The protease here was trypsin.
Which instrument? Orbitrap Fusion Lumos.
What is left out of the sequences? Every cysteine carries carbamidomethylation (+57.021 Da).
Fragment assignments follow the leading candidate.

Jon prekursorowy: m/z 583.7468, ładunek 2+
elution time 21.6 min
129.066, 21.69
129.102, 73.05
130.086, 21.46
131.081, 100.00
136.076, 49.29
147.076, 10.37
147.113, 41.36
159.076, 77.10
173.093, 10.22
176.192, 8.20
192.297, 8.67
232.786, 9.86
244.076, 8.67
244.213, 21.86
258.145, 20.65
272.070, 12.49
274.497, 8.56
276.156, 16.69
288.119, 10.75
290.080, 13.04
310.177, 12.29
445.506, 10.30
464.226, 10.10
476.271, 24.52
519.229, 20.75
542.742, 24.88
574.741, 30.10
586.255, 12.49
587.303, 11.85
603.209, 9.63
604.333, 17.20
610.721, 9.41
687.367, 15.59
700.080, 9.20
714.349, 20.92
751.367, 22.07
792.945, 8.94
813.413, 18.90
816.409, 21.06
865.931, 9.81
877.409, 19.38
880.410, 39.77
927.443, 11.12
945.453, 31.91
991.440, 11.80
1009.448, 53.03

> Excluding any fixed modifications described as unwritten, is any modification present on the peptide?
Yes. Reportable: oxidation on M6.

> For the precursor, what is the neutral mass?
Mass (neutral) 1165.479 Da, computed as (m/z − 1.00728) × 2.

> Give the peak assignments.
147.11 y1+ +K | 310.18 y2+ +Y | 586.26 y4+ +EM(+15.99) | 714.35 y5+ +K | 877.41 y6+ +Y | 519.23 y7++ +C | 290.08 b2+ +EC | 129.10 y1-H2O+ | 130.09 y1-NH3+ | 813.41 y6-CH4SO+ | 272.07 b2-H2O+ | 574.74 prec-H2O++ | 136.08 Imm-Y

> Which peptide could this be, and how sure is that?
ECYKEM(+15.99)YK
Assignment confidence: very strong, 99%
Looks chimeric with: SAEEM(+15.99)QSIEK (2+, m/z 584.26): 159.08 b2+ | 276.16 y2+ | 288.12 b3+ | 476.27 y4+ | 604.33 y5+ | 751.37 y6+ | 880.41 y7+ | 1009.45 y8+